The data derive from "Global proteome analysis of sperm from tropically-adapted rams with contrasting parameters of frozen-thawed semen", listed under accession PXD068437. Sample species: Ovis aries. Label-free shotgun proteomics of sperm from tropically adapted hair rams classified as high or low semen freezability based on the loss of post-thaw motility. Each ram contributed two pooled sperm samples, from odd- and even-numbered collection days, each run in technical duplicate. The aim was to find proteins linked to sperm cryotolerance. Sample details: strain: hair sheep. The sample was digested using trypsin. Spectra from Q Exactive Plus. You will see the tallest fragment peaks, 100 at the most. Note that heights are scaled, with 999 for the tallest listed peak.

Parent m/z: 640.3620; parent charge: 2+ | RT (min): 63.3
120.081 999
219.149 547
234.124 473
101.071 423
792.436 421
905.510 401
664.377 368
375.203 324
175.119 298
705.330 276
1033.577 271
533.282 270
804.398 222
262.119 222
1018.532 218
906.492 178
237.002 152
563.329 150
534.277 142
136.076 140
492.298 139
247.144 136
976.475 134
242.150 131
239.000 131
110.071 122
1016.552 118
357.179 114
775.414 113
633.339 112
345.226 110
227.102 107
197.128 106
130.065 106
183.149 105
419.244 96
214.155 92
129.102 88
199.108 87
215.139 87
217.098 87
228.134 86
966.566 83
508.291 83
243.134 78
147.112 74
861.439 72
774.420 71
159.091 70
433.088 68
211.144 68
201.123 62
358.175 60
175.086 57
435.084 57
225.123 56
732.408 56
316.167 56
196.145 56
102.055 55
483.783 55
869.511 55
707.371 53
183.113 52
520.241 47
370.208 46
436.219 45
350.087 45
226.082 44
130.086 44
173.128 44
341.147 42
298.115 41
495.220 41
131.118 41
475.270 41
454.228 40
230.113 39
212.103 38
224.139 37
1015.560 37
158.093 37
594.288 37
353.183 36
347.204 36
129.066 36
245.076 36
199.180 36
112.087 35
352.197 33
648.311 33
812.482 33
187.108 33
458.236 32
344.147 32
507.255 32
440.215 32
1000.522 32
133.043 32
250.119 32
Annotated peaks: {"immonium F": 120.081, "a_2": 219.149, "immonium Q": 101.071, "y_7": 792.436, "y_6": 664.377, "b_3": 375.203, "y_1": 175.119, "y_9": 1033.577, "y_5": 563.329, "y_4": 492.298, "b_2": 247.144, "internal QL": 242.150, "y_9-NH3": 1016.552, "y_7-NH3": 775.414, "y_3": 345.226, "internal QL-CO": 214.155, "internal VQ": 228.134, "y_9-H2O(2+)": 508.291, "y_7-H2O": 774.420, "b_3-NH3": 358.175, "internal QLQ": 370.208, "y_4-NH3": 475.270, "internal QT": 230.113, "internal QT-H2O": 212.103, "y_9-H2O": 1015.560, "y_1-NH3": 158.093, "a_3": 347.204, "immonium R-NH3": 112.087}
Best hit: FVQLQTAFGLR
Confidence in the match: confident
Other contenders: -
Modified residues: none; Chemical formula: C60H94N16O15; Calculated monoisotopic mass: 1278.7085 Da; Intensity explained: 45%; Cleavages seen: 8 of 10; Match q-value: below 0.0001; Measured neutral mass: 1278.709 Da; Residues the ladder does not order: F1-V2, G9-L10
Further peaks fit a co-eluting peptide: LENYPIPEPGPNEVLLK, charge 3, m/z 641.35; its peaks: y_1 147.112, b_2 243.134, b_3 357.179, b_4 520.241, y_7 812.482, y_8 869.511, y_9 966.566